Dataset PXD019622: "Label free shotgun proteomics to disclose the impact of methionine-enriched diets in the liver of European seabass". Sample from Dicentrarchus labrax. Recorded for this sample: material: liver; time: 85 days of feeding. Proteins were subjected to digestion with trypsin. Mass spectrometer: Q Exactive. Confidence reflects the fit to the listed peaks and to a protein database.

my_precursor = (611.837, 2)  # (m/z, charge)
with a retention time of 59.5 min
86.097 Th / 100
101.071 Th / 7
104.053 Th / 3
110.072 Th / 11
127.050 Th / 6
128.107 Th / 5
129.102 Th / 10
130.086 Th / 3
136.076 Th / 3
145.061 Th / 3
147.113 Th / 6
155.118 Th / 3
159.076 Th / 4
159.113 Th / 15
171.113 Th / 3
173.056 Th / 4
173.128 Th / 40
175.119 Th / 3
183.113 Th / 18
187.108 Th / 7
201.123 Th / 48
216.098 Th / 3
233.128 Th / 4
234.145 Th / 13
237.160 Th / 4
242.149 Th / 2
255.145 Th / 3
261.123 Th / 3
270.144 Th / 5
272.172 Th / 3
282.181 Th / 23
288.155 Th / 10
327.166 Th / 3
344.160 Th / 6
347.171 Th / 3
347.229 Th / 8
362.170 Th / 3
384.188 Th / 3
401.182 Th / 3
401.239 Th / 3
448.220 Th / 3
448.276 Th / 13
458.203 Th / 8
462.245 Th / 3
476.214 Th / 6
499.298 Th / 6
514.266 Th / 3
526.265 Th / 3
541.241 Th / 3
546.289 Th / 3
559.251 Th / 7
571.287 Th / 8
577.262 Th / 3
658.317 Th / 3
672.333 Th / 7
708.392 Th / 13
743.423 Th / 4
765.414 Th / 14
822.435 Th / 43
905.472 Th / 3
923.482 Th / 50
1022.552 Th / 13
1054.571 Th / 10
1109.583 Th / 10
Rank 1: ISVTGGPYTISK (0.99)
Chemical formula: C55H91N13O18
Calculated mass: 1221.6605 Da
Intensity explained: 77%
Bond coverage: 10 of 11
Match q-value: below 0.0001
From protein: Retinol dehydrogenase 3 (LOC127378845, A0A8C4HDH0)
Location: 169-180
Species: Dicentrarchus labrax
Observed mass: 1221.659 Da
Fragment matches: 86.097 is immonium L/I | 129.102 is y1-H2O | 130.086 is y1-NH3 | 136.076 is immonium Y | 147.113 is y1 | 159.076 is internal TG | 159.113 is internal SV-CO | 173.128 is a2 | 183.113 is b2-H2O | 187.108 is internal SV | 201.123 is b2 | 216.098 is internal TGG | 233.128 is internal PY-CO | 234.145 is y2 | 261.123 is internal PY | 270.144 is internal SVT-H2O | 282.181 is b3-H2O | 288.155 is internal SVT | 344.160 is internal PYT-H2O | 347.229 is y3 | 362.170 is internal PYT | 401.239 is b4 | 448.276 is y4 | 462.245 is y9++ | 546.289 is y11-H2O++ | 708.392 is y6 | 765.414 is y7 | 822.435 is y8 | 905.472 is y9-H2O | 923.482 is y9 | 1022.552 is y10 | 1109.583 is y11